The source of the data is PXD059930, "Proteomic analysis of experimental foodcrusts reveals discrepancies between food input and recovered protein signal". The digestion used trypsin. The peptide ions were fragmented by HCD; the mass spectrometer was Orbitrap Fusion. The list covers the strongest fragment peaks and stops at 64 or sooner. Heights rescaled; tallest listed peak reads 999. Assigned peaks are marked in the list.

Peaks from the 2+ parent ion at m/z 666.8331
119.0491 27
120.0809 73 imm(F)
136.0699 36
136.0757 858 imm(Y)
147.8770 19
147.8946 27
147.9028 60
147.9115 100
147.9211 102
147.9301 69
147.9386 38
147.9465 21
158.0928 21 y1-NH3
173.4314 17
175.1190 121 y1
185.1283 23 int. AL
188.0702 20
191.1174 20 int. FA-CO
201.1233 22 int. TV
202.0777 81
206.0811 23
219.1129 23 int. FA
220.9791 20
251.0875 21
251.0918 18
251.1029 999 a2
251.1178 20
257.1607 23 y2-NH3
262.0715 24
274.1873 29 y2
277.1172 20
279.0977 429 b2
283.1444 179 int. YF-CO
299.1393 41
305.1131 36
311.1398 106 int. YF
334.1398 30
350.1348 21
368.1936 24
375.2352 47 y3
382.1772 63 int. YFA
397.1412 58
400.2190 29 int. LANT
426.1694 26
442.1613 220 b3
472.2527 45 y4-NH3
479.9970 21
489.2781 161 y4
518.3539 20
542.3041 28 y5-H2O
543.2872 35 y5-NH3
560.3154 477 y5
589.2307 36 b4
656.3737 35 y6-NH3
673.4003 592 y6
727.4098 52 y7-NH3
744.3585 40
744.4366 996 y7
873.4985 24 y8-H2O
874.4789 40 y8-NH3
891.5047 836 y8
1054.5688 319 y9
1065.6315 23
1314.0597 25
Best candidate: DYYFALANTVR 99%
Theoretical neutral mass: 1331.6510 Da; Precursor error: +0.5 ppm; Intensity explained: 86%; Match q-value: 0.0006; Measured neutral mass: 1331.652 Da; Residues whose order the peaks leave open: D1-Y2